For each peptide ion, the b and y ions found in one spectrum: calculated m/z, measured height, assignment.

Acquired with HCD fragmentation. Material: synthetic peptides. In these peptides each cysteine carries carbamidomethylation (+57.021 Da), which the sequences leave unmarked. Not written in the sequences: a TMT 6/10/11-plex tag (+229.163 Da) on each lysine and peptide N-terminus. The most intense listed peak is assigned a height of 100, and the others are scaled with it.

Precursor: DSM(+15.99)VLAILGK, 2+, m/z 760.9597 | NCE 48
```
m/z 345.197 (98) (b1)
m/z 376.276 (48) (y1)
m/z 432.229 (100) (b2)
m/z 433.297 (95) (y2)
m/z 546.381 (72) (y3)
m/z 579.265 (25) (b3)
m/z 659.465 (27) (y4)
m/z 678.333 (14) (b4)
m/z 730.502 (24) (y5)
m/z 791.417 (10) (b5)
m/z 843.586 (12) (y6)
m/z 862.454 (8) (b6)
m/z 942.655 (3) (y7)
```

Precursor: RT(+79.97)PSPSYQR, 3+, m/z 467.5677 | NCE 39
```
m/z 175.119 (72) (y1)
m/z 193.639 (47) (b1(2+))
m/z 284.146 (72) (b2(2+))
m/z 303.178 (7) (y2)
m/z 325.666 (17) (y5(2+))
m/z 386.271 (6) (b1)
m/z 466.241 (12) (y3)
m/z 553.273 (34) (y4)
m/z 650.326 (100) (y5)
m/z 737.358 (15) (y6)
m/z 834.410 (46) (y7)
```

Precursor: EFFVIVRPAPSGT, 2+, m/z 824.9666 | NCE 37
```
m/z 359.213 (94) (b1)
m/z 506.281 (62) (b2)
m/z 609.366 (3) (b8(2+))
m/z 653.350 (79) (b3)
m/z 685.363 (94) (y7)
m/z 752.418 (100) (b4)
m/z 784.431 (44) (y8)
m/z 865.502 (74) (b5)
m/z 897.515 (47) (y9)
m/z 964.570 (47) (b6)
m/z 996.584 (32) (y10)
m/z 1143.652 (24) (y11)
m/z 1290.720 (26) (y12)
```

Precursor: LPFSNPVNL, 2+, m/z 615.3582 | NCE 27
```
m/z 132.102 (1) (y1)
m/z 246.145 (31) (y2)
m/z 343.254 (9) (b1)
m/z 442.266 (15) (y4)
m/z 587.375 (8) (b3)
m/z 674.407 (7) (b4)
m/z 788.450 (100) (b5)
m/z 885.503 (2) (b6)
m/z 984.572 (28) (b7)
```

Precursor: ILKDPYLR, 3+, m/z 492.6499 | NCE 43
```
m/z 175.119 (42) (y1)
m/z 288.203 (4) (y2)
m/z 343.254 (18) (b1)
m/z 407.302 (10) (b3(2+))
m/z 451.266 (2) (y3)
m/z 456.338 (7) (b2)
m/z 464.815 (79) (b4(2+))
m/z 513.342 (5) (b5(2+))
m/z 548.319 (100) (y4)
m/z 567.348 (2) (y7(2+))
m/z 594.873 (6) (b6(2+))
m/z 651.415 (1) (b7(2+))
```

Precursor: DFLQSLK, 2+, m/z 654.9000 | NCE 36
```
m/z 345.197 (100) (b1)
m/z 376.276 (81) (y1)
m/z 489.360 (38) (y2)
m/z 492.266 (77) (b2)
m/z 576.392 (81) (y3)
m/z 605.350 (69) (b3)
m/z 704.450 (77) (y4)
m/z 733.408 (73) (b4)
m/z 817.534 (46) (y5)
m/z 820.440 (54) (b5)
m/z 933.524 (31) (b6)
m/z 964.603 (54) (y6)
```